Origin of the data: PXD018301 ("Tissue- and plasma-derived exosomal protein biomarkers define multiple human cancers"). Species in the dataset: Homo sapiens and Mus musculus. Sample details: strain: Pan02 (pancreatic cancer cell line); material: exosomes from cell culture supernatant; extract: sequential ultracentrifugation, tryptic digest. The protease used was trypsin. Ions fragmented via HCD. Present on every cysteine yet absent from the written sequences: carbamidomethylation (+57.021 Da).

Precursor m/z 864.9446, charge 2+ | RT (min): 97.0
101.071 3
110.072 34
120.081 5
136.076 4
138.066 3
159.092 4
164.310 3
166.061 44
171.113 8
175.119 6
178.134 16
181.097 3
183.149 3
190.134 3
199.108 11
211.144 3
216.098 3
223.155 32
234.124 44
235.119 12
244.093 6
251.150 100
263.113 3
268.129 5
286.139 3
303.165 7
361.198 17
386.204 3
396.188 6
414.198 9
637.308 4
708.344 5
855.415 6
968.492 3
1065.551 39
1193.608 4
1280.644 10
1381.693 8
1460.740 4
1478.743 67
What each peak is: y1 (175.12); y2 (361.20); y4 (637.31); y5 (708.34); y6 (855.42); y7 (968.49); y8 (1065.55); y9 (1193.61); y10 (1280.64); y11 (1381.69); y12 (1478.74); b2 (251.15); y12-H2O (1460.74); a2 (223.16); int. PT-CO (171.11); int. PT-H2O (181.10); int. PL-CO (183.15); int. PT (199.11); int. PL (211.14); int. SQ (216.10); int. HP (235.12); int. PTS-H2O (268.13); int. PTS (286.14); int. PTSQ (414.20); imm. Q (101.07); imm. H (110.07); imm. F (120.08); imm. W (159.09)
Potential peptides:
  LHPTSQPLFAFEWR: 0.99
Chemical formula: C83H117N21O20; Monoisotopic mass: 1727.8784 Da; Mass error: -2.2 ppm; Intensity explained: 75%; Cleavages seen: 11 of 13; Residues the ladder does not order: L1-H2, F11-E12